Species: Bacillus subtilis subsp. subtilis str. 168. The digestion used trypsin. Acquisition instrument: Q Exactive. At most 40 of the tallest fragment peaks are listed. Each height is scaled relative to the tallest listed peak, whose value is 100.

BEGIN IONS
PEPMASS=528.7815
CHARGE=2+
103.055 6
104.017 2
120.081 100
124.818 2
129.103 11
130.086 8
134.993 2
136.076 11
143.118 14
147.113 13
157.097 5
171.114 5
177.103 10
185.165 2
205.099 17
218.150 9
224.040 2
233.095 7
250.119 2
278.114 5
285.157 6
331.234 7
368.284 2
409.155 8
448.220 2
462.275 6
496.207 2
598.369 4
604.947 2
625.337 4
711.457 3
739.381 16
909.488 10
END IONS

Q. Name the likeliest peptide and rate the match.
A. FGINYMLAK
Chance of being right: 0.99

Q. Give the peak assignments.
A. [(147.113, "y1"), (218.150, "y2"), (331.234, "y3"), (462.275, "y4"), (625.337, "y5"), (739.381, "y6"), (909.488, "y8"), (205.099, "b2"), (129.103, "y1-H2O"), (130.086, "y1-NH3"), (177.103, "a2"), (143.118, "int GI-CO"), (171.114, "int GI"), (250.119, "int NY-CO"), (278.114, "int NY"), (285.157, "int GIN"), (409.155, "int NYM"), (448.220, "int GINY"), (120.081, "immonium F"), (136.076, "immonium Y")]

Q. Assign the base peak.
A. The m/z 120.081 peak is immonium F, meaning the immonium ion of phenylalanine.

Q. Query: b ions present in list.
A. b2.